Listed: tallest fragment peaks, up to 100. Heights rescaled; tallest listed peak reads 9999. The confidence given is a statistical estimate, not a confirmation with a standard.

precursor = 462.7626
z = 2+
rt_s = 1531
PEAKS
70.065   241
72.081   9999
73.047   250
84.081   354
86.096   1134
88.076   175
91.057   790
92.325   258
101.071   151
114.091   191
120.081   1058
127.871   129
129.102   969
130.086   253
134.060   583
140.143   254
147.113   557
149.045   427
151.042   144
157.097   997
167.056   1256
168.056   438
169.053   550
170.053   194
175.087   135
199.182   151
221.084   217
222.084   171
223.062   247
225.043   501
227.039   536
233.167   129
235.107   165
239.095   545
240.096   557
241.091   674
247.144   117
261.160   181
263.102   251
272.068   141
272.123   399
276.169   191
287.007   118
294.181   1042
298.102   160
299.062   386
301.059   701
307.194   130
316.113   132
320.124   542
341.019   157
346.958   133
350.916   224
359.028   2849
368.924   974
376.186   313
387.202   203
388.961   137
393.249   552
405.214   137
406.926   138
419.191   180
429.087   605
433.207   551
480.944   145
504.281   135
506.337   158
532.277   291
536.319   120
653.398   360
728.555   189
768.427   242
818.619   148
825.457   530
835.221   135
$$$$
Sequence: VGDFIVFK 99%
Theoretical neutral mass: 923.5117 Da | Bond coverage: 7 of 7 | Residues the ladder does not order: none
Fragment ions:
mz,ion
72.081,imm. V
84.081,imm. K-NH3
86.096,imm. L/I
120.081,imm. F
129.102,a2
130.086,y1-NH3
147.113,y1
157.097,b2
235.107,DF-CO internal
247.144,VF internal
261.160,FI internal
263.102,DF internal
272.123,b3
276.169,y2-H2O
294.181,y2
320.124,GDF internal
376.186,DFI internal
393.249,y3
419.191,b4
433.207,GDFI internal
504.281,a5
506.337,y4
532.277,b5
653.398,y5
768.427,y6
825.457,y7

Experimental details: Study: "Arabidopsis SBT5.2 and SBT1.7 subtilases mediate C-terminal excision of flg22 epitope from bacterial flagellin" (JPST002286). The sample: organism: Arabidopsis thaliana; strain: Columbia; material: native 2D gel piece of submerged culture medium; genotype: wild type; medium: B5 liquid medium with 1% sucrose; extract: in-gel Lys-C/trypsin digest. Proteolytic enzyme: trypsin. The fragmentation method was HCD, and the measurements were made on Q Exactive.